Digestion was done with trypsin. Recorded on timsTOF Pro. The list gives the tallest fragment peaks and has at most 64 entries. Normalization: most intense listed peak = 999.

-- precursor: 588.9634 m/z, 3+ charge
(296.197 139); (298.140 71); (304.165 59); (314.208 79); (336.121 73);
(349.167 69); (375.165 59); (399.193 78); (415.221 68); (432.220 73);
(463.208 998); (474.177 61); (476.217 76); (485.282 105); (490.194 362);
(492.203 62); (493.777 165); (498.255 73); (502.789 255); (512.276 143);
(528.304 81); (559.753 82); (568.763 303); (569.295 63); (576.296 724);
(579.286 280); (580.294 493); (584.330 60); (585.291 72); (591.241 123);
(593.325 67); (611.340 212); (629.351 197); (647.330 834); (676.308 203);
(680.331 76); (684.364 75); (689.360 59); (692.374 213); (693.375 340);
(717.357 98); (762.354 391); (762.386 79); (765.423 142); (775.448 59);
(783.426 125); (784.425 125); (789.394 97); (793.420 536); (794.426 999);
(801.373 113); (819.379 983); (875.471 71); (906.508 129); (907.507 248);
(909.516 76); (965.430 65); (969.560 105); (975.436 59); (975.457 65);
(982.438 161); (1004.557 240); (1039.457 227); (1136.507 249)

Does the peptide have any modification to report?
Yes. To be listed: propionamide on C15.

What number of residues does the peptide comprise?
Peptide length = 16 residues.

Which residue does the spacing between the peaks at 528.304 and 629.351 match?
That is a gap of 101.047, so it matches threonine (T) (residue mass 101.048).

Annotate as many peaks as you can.
349.167 = y2, 463.208 = y3, 576.296 = y4, 647.330 = y5, 762.354 = y6, 819.379 = y7, 982.438 = y8, 1039.457 = y9, 1136.507 = y10, 568.763 = y10(2+), 314.208 = b3, 528.304 = b5, 629.351 = b6, 783.426 = b8, 801.373 = y7-H2O, 559.753 = y10-H2O(2+), 296.197 = b3-H2O, 611.340 = b6-H2O, 765.423 = b8-H2O, 336.121 = internal YGD, 375.165 = internal PGYG, 415.221 = internal TVVD, 490.194 = internal PGYGD, 784.425 = b8+i

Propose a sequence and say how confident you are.
LTVVDTPGYGDAINC(+71.04)R
Chance of being right: 0.99

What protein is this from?
Septin-2 (SEPTIN2, Q15019), residues 97 to 112.

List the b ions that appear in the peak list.
b3, b5, b6 and b8.

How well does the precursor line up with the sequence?
The computed m/z is 588.9577; the error is therefore +9.7 ppm.